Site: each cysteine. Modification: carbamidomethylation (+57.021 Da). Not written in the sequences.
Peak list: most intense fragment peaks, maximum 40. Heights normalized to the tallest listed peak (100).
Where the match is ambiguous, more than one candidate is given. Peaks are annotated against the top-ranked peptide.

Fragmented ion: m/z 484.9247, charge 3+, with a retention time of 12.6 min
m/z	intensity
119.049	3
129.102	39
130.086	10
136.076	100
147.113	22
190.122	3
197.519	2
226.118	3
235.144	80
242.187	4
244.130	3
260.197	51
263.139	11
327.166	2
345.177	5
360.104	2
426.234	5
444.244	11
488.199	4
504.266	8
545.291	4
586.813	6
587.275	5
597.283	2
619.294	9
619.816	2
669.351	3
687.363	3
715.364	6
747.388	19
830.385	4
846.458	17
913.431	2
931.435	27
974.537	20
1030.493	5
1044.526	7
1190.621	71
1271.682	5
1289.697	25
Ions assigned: y1 +K (147.11), y2 +L (260.20), y4 +ED (504.27), y5 +D (619.29), y6 +K (747.39), y7 +V (846.46), y9(2+) +DK (545.29), y10 +T (1190.62), y11 +V (1289.70), b2 +YV (263.14), b10(2+) (597.28), y1-H2O (129.10), y1-NH3 (130.09), y2-H2O (242.19), y10-H2O(2+) (586.81), y11-H2O (1271.68), b6-NH3(2+) (345.18), a2 (235.14), internal-DK (244.13), internal-DED (360.10), internal-VTDK (444.24), internal-KDED (488.20), Y immonium (136.08)
Assignment: YVTDKVKDEDLK
Match probability: 99%
Formula: C64H105N15O23; Calculated mass: 1451.7508 Da; Matched intensity: 83%; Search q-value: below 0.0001; Protein: Uncharacterized protein (SMACR_01977, A0A8S8ZPR4); Precursor neutral mass: 1451.752 Da

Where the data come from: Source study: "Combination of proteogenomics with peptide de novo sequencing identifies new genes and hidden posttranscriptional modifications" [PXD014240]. The sample under study is from Sordaria macrospora. Conditions of this sample: strain: R19027 (wild type); genotype: wild type; genome: PRJNA391581; material: mycelium; time: 7 days; medium: BMM liquid medium; method: trypsin digestion, pH 8. Digestion enzyme: trypsin.